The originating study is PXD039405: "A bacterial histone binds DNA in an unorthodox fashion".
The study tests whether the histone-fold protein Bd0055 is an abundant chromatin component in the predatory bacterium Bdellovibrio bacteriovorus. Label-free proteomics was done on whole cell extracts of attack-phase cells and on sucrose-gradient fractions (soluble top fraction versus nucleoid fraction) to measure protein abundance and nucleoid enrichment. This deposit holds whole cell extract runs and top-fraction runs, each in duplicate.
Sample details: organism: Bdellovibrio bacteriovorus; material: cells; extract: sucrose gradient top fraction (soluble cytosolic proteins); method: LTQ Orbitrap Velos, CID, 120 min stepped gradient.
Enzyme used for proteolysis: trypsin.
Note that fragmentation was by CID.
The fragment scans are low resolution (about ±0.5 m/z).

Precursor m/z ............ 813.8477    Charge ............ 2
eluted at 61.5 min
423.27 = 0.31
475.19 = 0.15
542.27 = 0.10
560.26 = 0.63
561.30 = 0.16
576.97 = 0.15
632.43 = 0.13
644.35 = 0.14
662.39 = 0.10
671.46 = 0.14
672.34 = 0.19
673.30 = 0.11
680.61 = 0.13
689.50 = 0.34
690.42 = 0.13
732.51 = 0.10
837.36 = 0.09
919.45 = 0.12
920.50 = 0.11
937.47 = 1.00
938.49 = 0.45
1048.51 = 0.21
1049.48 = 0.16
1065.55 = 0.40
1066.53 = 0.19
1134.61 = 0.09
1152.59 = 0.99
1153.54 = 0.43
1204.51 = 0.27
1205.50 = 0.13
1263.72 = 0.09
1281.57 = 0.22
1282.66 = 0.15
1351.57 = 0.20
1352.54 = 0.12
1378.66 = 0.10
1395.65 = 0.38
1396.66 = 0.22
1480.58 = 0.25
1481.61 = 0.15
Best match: AC[Carbamidomethyl]NESQFTEHFEK
How sure: 0.99
Modifications: carbamidomethylation on C2
Chemical formula: C69H99N19O25S
Monoisotopic mass: 1625.6780 Da
Precursor mass error: +1.7 ppm
Bonds covered: 11 of 12
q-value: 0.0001
Protein: Uncharacterized protein (B9G79_15205, A0A1Z3NBF5)
Residues: 22-34
Species: Bdellovibrio bacteriovorus
Precursor neutral mass: 1625.681 Da
Order taken from the database: A1-C2
Assignments: 423.27 -> y3, 475.19 -> b4, 542.27 -> y4-H2O, 560.26 -> y4, 561.30 -> y4 isotope, 576.97 -> y9++, 632.43 -> y10-H2O++, 672.34 -> y5-NH3 or b6-H2O, 689.50 -> y5, 690.42 -> y5 isotope, 837.36 -> b7, 919.45 -> y7-H2O, 937.47 -> y7, 1048.51 -> y8-NH3, 1065.55 -> y8, 1066.53 -> y8 isotope, 1134.61 -> y9-H2O, 1152.59 -> y9, 1153.54 -> y9 isotope, 1204.51 -> b10, 1205.50 -> b10 isotope, 1281.57 -> y10, 1282.66 -> y10 isotope, 1351.57 -> b11, 1352.54 -> b11 isotope, 1378.66 -> y11-NH3, 1395.65 -> y11, 1396.66 -> y11 isotope, 1480.58 -> b12, 1481.61 -> b12 isotope